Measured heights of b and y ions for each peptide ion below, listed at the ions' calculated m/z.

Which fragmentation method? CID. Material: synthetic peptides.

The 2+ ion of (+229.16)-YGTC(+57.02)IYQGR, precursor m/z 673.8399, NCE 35
#1 1172.561 | 25 = b8
#2 1115.539 | 30 = b7
#3 987.481 | 57 = b6
#4 954.446 | 97 = y8
#5 897.425 | 19 = y7
#6 824.417 | 100 = b5
#7 796.377 | 50 = y6
#8 711.333 | 58 = b4
#9 636.346 | 12 = y5
#10 551.303 | 16 = b3
#11 523.262 | 28 = y4
#12 450.255 | 15 = b2
#13 449.216 | 1 = y7++
#14 393.234 | 31 = b1
#15 360.199 | 6 = y3
#16 232.140 | 5 = y2

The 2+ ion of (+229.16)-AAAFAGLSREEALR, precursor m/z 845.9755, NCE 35
#1 1516.832 | 72 = b13
#2 1403.748 | 8 = b12
#3 1390.744 | 20 = y13
#4 1332.711 | 76 = b11
#5 1319.707 | 8 = y12
#6 1248.670 | 8 = y11
#7 1203.668 | 48 = b10
#8 1101.601 | 8 = y10
#9 1074.626 | 16 = b9
#10 1030.564 | 12 = y9
#11 918.525 | 12 = b8
#12 860.458 | 8 = y7
#13 831.493 | 44 = b7
#14 773.426 | 40 = y6
#15 758.920 | 100 = b13++
#16 718.409 | 32 = b6
#17 702.378 | 28 = b12++
#18 695.875 | 8 = y13++
#19 666.859 | 24 = b11++
#20 661.387 | 40 = b5
#21 660.357 | 12 = y12++
#22 617.325 | 20 = y5
#23 602.338 | 12 = b10++
#24 590.350 | 32 = b4
#25 537.817 | 8 = b9++
#26 515.786 | 12 = y9++
#27 488.283 | 36 = y4
#28 443.282 | 44 = b3
#29 372.244 | 36 = b2
#30 359.240 | 40 = y3
#31 301.207 | 36 = b1

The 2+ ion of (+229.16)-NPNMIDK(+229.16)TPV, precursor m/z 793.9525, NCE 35
#1 1372.766 | 2 = b8
#2 1271.718 | 1 = b7
#3 1243.692 | 41 = y9
#4 1146.639 | 2 = y8
#5 1032.596 | 4 = y7
#6 914.460 | 67 = b6
#7 901.556 | 7 = y6
#8 799.433 | 4 = b5
#9 788.472 | 2 = y5
#10 735.413 | 4 = b9++
#11 686.349 | 100 = b4
#12 673.445 | 73 = y4
#13 636.363 | 33 = b7++
#14 622.350 | 5 = y9++
#15 555.309 | 6 = b3
#16 441.266 | 3 = b2
#17 344.213 | 27 = b1
#18 316.187 | 6 = y3

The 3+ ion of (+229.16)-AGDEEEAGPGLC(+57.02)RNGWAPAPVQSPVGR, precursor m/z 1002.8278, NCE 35
#1 1999.913 | 2 = b17
#2 1435.744 | 7 = y14
#3 1416.682 | 22 = b26++
#4 1415.631 | 7 = b12
#5 1388.172 | 2 = b25++
#6 1353.638 | 10 = y26++
#7 1325.127 | 3 = y25++
#8 1321.701 | 9 = y13
#9 1290.111 | 2 = b23++
#10 1267.614 | 100 = y24++
#11 1264.680 | 4 = y12
#12 1255.600 | 7 = b11
#13 1246.595 | 6 = b22++
#14 1203.093 | 21 = y23++
#15 1182.566 | 8 = b21++
#16 1142.516 | 3 = b10
#17 1138.571 | 12 = y22++
#18 1133.031 | 2 = b20++
#19 1085.495 | 2 = b9
#20 1084.505 | 21 = b19++
#21 1078.600 | 12 = y11
#22 1074.050 | 32 = y21++
#23 1048.986 | 2 = b18++
#24 1038.531 | 15 = y20++
#25 1010.021 | 6 = y19++
#26 1007.563 | 25 = y10
#27 988.442 | 9 = b8
#28 964.942 | 16 = b16++
#29 961.494 | 3 = y18++
#30 932.984 | 4 = y17++
#31 931.421 | 13 = b7
#32 910.510 | 3 = y9
#33 876.442 | 3 = y16++
#34 871.902 | 7 = b15++
#35 860.383 | 24 = b6
#36 843.391 | 7 = b14++
#37 839.473 | 16 = y8
#38 796.426 | 4 = y15++
#39 786.370 | 7 = b13++
#40 731.341 | 13 = b5
#41 643.352 | 2 = y6
#42 602.298 | 9 = b4
#43 515.294 | 3 = y5
#44 473.256 | 35 = b3
#45 428.262 | 3 = y4
#46 358.229 | 3 = b2
#47 301.207 | 1 = b1

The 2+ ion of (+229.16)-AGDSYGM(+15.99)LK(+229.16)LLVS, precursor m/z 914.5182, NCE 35
#1 1527.829 | 2 = y12
#2 1355.781 | 24 = y10
#3 1268.749 | 2 = y9
#4 1105.685 | 3 = y8
#5 1048.664 | 1 = y7
#6 1040.492 | 3 = b8
#7 927.408 | 3 = b7
#8 901.628 | 3 = y6
#9 861.997 | 98 = b12++
#10 812.463 | 75 = b11++
#11 788.544 | 7 = y5
#12 780.373 | 100 = b6
#13 755.921 | 37 = b10++
#14 723.351 | 9 = b5
#15 699.379 | 17 = b9++
#16 560.288 | 5 = b4
#17 473.256 | 56 = b3
#18 358.229 | 2 = b2
#19 301.207 | 7 = b1

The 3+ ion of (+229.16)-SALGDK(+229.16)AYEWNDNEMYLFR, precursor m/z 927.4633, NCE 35
#1 1173.559 | 17 = b16++
#2 1092.028 | 17 = b15++
#3 1054.509 | 100 = y14++
#4 1026.507 | 50 = b14++
#5 972.461 | 50 = y7
#6 904.965 | 83 = b12++
#7 847.451 | 33 = b11++
#8 790.430 | 33 = b10++
#9 729.375 | 17 = y5
#10 697.390 | 50 = b9++
#11 673.372 | 67 = b5
#12 632.869 | 33 = b8++
#13 551.337 | 33 = b7++

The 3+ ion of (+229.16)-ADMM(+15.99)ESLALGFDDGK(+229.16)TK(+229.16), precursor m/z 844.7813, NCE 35
#1 1325.747 | 1 = y8
#2 1028.510 | 1 = b15++
#3 855.496 | 1 = y12++
#4 823.353 | 100 = b5
#5 755.438 | 2 = y10++
#6 719.919 | 2 = y9++
#7 663.377 | 2 = y8++
#8 503.818 | 4 = y5++
#9 446.305 | 9 = y4++
#10 416.234 | 2 = b2
#11 376.276 | 2 = y1

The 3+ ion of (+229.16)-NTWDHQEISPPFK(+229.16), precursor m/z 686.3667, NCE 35
#1 1340.643 | 8 = b9
#2 1253.611 | 2 = b8
#3 1046.608 | 6 = y7
#4 917.566 | 14 = y6
#5 883.426 | 11 = b5
#6 841.412 | 6 = b12++
#7 806.920 | 11 = y11++
#8 804.482 | 59 = y5
#9 746.367 | 12 = b4
#10 719.352 | 27 = b10++
#11 717.450 | 100 = y4
#12 670.825 | 65 = b9++
#13 656.367 | 7 = y9++
#14 631.340 | 2 = b3
#15 627.309 | 92 = b8++
#16 620.397 | 28 = y3
#17 587.837 | 1 = y8++
#18 570.767 | 99 = b7++
#19 523.344 | 9 = y2
#20 506.246 | 18 = b6++
#21 442.217 | 7 = b5++
#22 402.744 | 2 = y5++
#23 376.276 | 10 = y1
#24 359.228 | 35 = y4++
#25 310.702 | 7 = y3++

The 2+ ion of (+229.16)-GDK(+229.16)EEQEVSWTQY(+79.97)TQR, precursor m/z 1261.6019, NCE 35
#1 1875.949 | 8 = b12
#2 1763.727 | 6 = y13
#3 1747.890 | 9 = b11
#4 1646.843 | 20 = b10
#5 1634.685 | 6 = y12
#6 1505.642 | 4 = y11
#7 1460.763 | 19 = b9
#8 1377.583 | 9 = y10
#9 1373.731 | 57 = b8
#10 1274.663 | 51 = b7
#11 1248.541 | 23 = y9
#12 1174.546 | 59 = b15++
#13 1149.472 | 61 = y8
#14 1145.620 | 61 = b6
#15 1118.510 | 20 = y15++
#16 1110.517 | 10 = b14++
#17 1062.440 | 47 = y7
#18 1060.996 | 100 = y14++
#19 1059.993 | 18 = b13++
#20 1017.562 | 70 = b5
#21 938.478 | 5 = b12++
#22 888.519 | 46 = b4
#23 882.367 | 10 = y13++
#24 876.361 | 39 = y6
#25 874.449 | 10 = b11++
#26 823.925 | 4 = b10++
#27 775.313 | 4 = y5
#28 759.477 | 19 = b3
#29 753.325 | 1 = y11++
#30 730.885 | 25 = b9++
#31 689.295 | 3 = y10++
#32 687.369 | 4 = b8++
#33 647.255 | 8 = y4
#34 575.240 | 5 = y8++
#35 404.225 | 2 = y3
#36 402.219 | 20 = b2

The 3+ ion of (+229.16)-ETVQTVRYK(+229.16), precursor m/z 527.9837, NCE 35
#1 1023.615 | 1 = y6
#2 895.556 | 2 = y5
#3 887.504 | 8 = b6
#4 794.509 | 2 = y4
#5 788.435 | 21 = b5
#6 695.440 | 5 = y3
#7 687.387 | 33 = b4
#8 612.369 | 100 = y8++
#9 603.838 | 12 = b8++
#10 561.845 | 15 = y7++
#11 559.329 | 40 = b3
#12 539.339 | 85 = y2
#13 512.311 | 21 = y6++
#14 460.260 | 19 = b2
#15 448.282 | 7 = y5++
#16 397.758 | 15 = y4++
#17 376.276 | 58 = y1
#18 359.213 | 19 = b1
#19 348.224 | 5 = y3++
#20 270.173 | 6 = y2++
#21 188.642 | 2 = y1++

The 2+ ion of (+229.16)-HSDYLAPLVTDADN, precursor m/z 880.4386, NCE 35
#1 1441.752 | 1 = b11
#2 1326.725 | 4 = b10
#3 1225.678 | 30 = b9
#4 1191.589 | 1 = y11
#5 1126.609 | 13 = b8
#6 1028.526 | 1 = y10
#7 1013.525 | 1 = b7
#8 916.473 | 100 = b6
#9 915.442 | 13 = y9
#10 845.435 | 39 = b5
#11 844.405 | 44 = y8
#12 814.412 | 27 = b13++
#13 756.898 | 8 = b12++
#14 747.352 | 1 = y7
#15 732.351 | 6 = b4
#16 721.380 | 15 = b11++
#17 663.866 | 3 = b10++
#18 634.268 | 4 = y6
#19 613.343 | 8 = b9++
#20 569.288 | 6 = b3
#21 563.808 | 11 = b8++
#22 535.199 | 9 = y5
#23 507.266 | 6 = b7++
#24 434.152 | 1 = y4
#25 367.229 | 1 = b1

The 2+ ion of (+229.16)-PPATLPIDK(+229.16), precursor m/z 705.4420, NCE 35
#1 1083.661 | 30 = y8
#2 1034.608 | 77 = b8
#3 986.608 | 5 = y7
#4 919.581 | 8 = b7
#5 915.571 | 11 = y6
#6 814.524 | 14 = y5
#7 806.497 | 3 = b6
#8 709.445 | 15 = b5
#9 604.387 | 2 = y3
#10 596.361 | 37 = b4
#11 495.313 | 9 = b3
#12 491.303 | 14 = y2
#13 376.276 | 100 = y1
#14 327.223 | 1 = b1

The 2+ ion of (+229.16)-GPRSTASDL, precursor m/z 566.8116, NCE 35
#1 886.494 | 1 = b7
#2 846.432 | 2 = y8
#3 799.462 | 1 = b6
#4 540.346 | 2 = b3
#5 501.264 | 100 = b8++
#6 443.751 | 5 = b7++
#7 400.235 | 1 = b6++
#8 364.716 | 2 = b5++
#9 314.192 | 1 = b4++
#10 287.192 | 1 = b1
#11 247.129 | 1 = y2